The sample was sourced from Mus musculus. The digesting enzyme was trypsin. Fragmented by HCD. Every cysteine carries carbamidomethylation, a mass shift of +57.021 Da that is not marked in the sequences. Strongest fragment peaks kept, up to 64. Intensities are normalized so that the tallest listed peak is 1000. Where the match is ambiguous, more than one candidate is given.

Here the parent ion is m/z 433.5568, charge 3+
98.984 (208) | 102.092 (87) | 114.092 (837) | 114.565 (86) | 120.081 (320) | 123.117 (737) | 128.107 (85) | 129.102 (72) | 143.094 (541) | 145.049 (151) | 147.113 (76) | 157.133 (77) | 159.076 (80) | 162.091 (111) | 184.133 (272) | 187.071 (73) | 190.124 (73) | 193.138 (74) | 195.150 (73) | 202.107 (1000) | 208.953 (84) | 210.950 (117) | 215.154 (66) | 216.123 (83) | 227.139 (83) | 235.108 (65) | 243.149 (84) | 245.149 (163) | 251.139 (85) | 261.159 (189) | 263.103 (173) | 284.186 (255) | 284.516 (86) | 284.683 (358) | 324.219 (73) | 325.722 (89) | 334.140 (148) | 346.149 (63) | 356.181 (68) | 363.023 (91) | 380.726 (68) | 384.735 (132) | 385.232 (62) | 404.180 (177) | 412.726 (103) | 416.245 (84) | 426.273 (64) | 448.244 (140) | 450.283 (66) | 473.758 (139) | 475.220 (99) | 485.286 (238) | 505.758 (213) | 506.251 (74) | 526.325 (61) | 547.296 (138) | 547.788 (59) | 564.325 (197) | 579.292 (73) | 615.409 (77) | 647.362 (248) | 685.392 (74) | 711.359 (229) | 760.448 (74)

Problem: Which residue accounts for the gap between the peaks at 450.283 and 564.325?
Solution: The distance between the peaks is 114.042, which fits the residue mass of asparagine (N), 114.043.

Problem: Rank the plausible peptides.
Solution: (ac)-VFDAIM(ox)NFRK
How sure: highly likely, 90%

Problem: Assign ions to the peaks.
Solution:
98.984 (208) [?] | 102.092 (87) [?] | 114.092 (837) [a1] | 114.565 (86) [?] | 120.081 (320) [immonium F] | 123.117 (737) [?] | 128.107 (85) [?] | 129.102 (72) [y1-H2O] | 143.094 (541) [?] | 145.049 (151) [?] | 147.113 (76) [y1] | 157.133 (77) [?] | 159.076 (80) [?] | 162.091 (111) [?] | 184.133 (272) [?] | 187.071 (73) [?] | 190.124 (73) [?] | 193.138 (74) [?] | 195.150 (73) [?] | 202.107 (1000) [?] | 208.953 (84) [?] | 210.950 (117) [?] | 215.154 (66) [?] | 216.123 (83) [?] | 227.139 (83) [?] | 235.108 (65) [?] | 243.149 (84) [?] | 245.149 (163) [?] | 251.139 (85) [?] | 261.159 (189) [a2] | 263.103 (173) [?] | 284.186 (255) [?] | 284.516 (86) [?] | 284.683 (358) [?] | 324.219 (73) [?] | 325.722 (89) [?] | 334.140 (148) [int(FDA)] | 346.149 (63) [?] | 356.181 (68) [y5++] | 363.023 (91) [?] | 380.726 (68) [y6-CH4SO++] | 384.735 (132) [?] | 385.232 (62) [?] | 404.180 (177) [b3] | 412.726 (103) [y6++] | 416.245 (84) [y7-CH4SO++] | 426.273 (64) [?] | 448.244 (140) [y7++] | 450.283 (66) [y3] | 473.758 (139) [y8-CH4SO++] | 475.220 (99) [b4] | 485.286 (238) [?] | 505.758 (213) [y8++] | 506.251 (74) [?] | 526.325 (61) [?] | 547.296 (138) [y4-NH3] | 547.788 (59) [?] | 564.325 (197) [y4] | 579.292 (73) [y9++] | 615.409 (77) [?] | 647.362 (248) [y5-CH4SO] | 685.392 (74) [?] | 711.359 (229) [y5] | 760.448 (74) [y6-CH4SO]

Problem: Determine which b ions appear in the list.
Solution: b3 and b4.

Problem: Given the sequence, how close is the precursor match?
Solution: The m/z should be 433.5569 in theory, so the error is -0.2 ppm.

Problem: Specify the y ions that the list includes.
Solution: y1, y3, y4, y5, y6, y7, y8 and y9.